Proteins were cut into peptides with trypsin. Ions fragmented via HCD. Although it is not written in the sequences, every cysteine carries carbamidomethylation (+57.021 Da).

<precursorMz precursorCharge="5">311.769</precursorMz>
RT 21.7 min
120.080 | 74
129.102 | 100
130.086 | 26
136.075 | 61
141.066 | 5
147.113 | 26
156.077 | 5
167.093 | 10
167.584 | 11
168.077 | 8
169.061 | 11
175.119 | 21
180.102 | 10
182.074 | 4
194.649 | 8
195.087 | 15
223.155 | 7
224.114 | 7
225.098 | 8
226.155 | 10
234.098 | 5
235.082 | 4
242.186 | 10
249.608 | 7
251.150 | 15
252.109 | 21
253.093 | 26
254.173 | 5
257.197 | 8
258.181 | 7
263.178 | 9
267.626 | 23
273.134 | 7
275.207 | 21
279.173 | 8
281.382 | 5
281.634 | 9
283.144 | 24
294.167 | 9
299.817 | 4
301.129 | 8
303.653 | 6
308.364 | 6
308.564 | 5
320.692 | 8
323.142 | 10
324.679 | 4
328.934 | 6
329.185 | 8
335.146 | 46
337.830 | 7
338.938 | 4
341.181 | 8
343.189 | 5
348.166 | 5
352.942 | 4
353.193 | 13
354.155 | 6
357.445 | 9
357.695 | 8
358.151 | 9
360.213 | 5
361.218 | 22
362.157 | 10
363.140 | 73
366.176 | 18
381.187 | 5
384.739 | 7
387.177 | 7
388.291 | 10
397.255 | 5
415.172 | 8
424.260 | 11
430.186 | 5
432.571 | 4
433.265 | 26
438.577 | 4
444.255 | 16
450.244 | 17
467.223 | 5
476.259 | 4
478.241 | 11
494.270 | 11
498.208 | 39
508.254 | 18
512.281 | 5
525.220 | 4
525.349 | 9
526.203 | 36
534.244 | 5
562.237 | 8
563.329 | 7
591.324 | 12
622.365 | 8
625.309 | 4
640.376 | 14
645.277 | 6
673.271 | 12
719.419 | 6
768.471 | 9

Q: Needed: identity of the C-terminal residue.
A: K = lysine.

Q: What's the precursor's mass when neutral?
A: Result 1553.809 Da; calc: (m/z − 1.00728) × 5.

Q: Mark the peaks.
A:
imm F 120.080
y1-H2O 129.102
y1-NH3 130.086
imm Y 136.075
y1 147.113
b2-H2O 168.077
b2-NH3 169.061
b4-NH3++ 182.074
y3++ 194.649
b3-H2O 225.098
internal GGH 252.109
y2-H2O 257.197
y2-NH3 258.181
y4++ 263.178
y2 275.207
p-NH3^5 308.364
p-NH3^5 13C 308.564
y5++ 320.692
internal PKD 341.181
internal GHY 358.151
b4-H2O 362.157
b4-NH3 363.140
internal DHL 366.176
internal KDH 381.187
y6++ 384.739
y3 388.291
internal GGHY 415.172
y7-H2O++ 424.260
y7++ 433.265
y12+++ 476.259
internal PKDH 478.241
internal KDHL 494.270
b5-H2O 525.220
y4 525.349
b5-NH3 526.203
internal PKDHL 591.324
y5-H2O 622.365
y5 640.376
b6-NH3 673.271
internal PKDHLK 719.419
y6 768.471

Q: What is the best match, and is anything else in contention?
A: QGGHYFPKDHLKK
Certainty: 99%
Other candidates: none in contention

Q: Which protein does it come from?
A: Glycine amidinotransferase, mitochondrial (GATM, P50440), residues 110 to 122.

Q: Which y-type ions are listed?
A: y1, y2, y3, y4, y5, y6, y7 and y12.

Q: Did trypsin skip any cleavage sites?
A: Missed after K8 and K12; count 2.